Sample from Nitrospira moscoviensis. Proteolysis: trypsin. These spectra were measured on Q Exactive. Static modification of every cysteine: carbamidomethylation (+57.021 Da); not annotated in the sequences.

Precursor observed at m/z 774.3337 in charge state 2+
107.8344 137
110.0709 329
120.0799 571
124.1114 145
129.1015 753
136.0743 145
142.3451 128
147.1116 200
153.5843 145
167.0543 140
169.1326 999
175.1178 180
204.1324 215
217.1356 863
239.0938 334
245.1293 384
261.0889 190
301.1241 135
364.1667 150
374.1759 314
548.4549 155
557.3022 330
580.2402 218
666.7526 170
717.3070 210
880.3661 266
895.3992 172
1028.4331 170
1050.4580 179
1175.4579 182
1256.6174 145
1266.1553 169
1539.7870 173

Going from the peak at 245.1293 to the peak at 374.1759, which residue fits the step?
The spacing of 129.0466 matches glutamate (E), whose residue mass is 129.0426.

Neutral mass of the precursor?
The m/z less the proton mass (1.00728), all multiplied by 2, is 1546.653 Da.

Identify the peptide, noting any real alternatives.
  LMEFFYHESCGK, probability 0.99

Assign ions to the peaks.
y1 147.1116, y2 204.1324, y3 364.1667, y5 580.2402, y6 717.3070, y7 880.3661, b2 245.1293, b3 374.1759, y1-18 129.1015, a2 217.1356, int(ME) 261.0889, imm. H 110.0709, imm. F 120.0799, imm. Y 136.0743

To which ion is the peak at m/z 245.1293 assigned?
For m/z 245.1293, the assignment is b2: the first 2 residues (LM), charge 1+.

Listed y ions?
y1, y2, y3, y5, y6 and y7.